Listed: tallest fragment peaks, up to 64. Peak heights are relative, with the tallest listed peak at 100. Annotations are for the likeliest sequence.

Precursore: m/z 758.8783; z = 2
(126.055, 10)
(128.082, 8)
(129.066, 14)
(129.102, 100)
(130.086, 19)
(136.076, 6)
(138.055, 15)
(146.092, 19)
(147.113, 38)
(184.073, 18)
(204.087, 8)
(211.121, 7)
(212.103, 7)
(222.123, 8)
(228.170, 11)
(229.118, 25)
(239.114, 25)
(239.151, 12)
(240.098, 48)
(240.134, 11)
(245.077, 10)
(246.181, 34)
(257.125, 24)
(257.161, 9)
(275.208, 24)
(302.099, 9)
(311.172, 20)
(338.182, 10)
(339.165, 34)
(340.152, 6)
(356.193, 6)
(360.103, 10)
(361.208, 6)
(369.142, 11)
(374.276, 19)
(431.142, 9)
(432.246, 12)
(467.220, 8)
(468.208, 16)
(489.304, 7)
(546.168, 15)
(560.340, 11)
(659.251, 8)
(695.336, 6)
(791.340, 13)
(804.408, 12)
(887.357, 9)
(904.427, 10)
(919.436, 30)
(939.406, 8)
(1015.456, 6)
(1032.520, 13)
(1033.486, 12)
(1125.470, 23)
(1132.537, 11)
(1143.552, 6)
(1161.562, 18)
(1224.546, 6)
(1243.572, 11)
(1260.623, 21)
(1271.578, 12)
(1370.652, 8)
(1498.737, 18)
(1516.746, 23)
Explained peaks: 129.10: y1-H2O, 130.09: y1-NH3, 147.11: y1, 228.17: internal VK, 229.12: internal VE, 239.11: b2-H2O, 240.10: b2-NH3, 245.08: internal DE, 257.13: b2, 275.21: y2, 302.10: internal DAD, 339.17: b3-NH3, 356.19: b3, 360.10: internal DED, 374.28: y3, 431.14: internal DEDA, 467.22: b4-H2O, 468.21: b4-NH3, 489.30: y4, 560.34: y5, 695.34: b6-H2O, 804.41: y7, 919.44: y8, 939.41: b8-H2O, 1032.52: y9, 1125.47: b10-H2O, 1143.55: y10-H2O, 1161.56: y10, 1224.55: b11-H2O, 1260.62: y11, 1370.65: b12, 1516.75: precursor
Potential peptides:
* QQVEIDEDADVKK: firm, 99%
Theoretical neutral mass: 1515.7417 Da
Explained intensity: 62%
Bonds covered: 10 of 12

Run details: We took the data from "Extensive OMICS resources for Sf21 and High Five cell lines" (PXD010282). The study covers Spodoptera frugiperda and Trichoplusia ni. The sample: strain: Sf21; material: cells; extract: tryptic peptides, high pH reversed-phase prefractionated; method: MaxQuant Andromeda peak list, HCD FTMS. Digestion: trypsin. Note that fragments of known charge are reported as if singly charged.